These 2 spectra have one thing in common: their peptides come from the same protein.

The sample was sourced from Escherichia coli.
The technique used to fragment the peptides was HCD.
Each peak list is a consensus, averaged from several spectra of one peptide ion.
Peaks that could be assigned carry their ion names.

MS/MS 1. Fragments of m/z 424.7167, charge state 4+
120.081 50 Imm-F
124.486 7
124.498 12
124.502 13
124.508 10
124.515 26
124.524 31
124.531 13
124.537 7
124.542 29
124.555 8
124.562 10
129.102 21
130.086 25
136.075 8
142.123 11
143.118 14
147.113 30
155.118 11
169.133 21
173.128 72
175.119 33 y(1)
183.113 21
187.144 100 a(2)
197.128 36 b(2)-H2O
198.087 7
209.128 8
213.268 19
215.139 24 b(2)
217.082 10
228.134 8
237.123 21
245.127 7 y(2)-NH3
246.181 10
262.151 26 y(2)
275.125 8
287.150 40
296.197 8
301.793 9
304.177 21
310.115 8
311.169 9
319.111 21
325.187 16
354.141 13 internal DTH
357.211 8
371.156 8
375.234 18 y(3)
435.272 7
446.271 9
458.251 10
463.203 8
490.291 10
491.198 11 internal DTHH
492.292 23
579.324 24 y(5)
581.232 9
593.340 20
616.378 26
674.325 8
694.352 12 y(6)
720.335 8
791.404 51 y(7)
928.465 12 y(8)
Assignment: TLTVDTHHPDGFISR [0.99]

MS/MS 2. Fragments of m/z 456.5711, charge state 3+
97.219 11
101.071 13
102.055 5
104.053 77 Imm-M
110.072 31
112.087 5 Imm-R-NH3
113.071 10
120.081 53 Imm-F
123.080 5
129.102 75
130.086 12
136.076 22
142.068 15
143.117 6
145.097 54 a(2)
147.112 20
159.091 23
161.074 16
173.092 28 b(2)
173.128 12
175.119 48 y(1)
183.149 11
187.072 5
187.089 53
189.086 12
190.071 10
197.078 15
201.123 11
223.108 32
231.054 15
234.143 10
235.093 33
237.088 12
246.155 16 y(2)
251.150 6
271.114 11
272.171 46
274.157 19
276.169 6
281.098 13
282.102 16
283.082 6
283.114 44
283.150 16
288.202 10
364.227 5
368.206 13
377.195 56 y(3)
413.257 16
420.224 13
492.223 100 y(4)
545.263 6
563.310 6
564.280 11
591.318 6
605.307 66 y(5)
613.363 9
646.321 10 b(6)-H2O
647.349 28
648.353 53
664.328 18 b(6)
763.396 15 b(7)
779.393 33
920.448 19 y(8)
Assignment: TAFKDTVIDMAR [0.99]

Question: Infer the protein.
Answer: Phosphoglycerol transferase I (mdoB, P39401).

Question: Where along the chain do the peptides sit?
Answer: TLTVDTHHPDGFISR (330-344), TAFKDTVIDMAR (596-607).

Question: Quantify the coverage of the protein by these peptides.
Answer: 4%, that is 27 of 763 residues.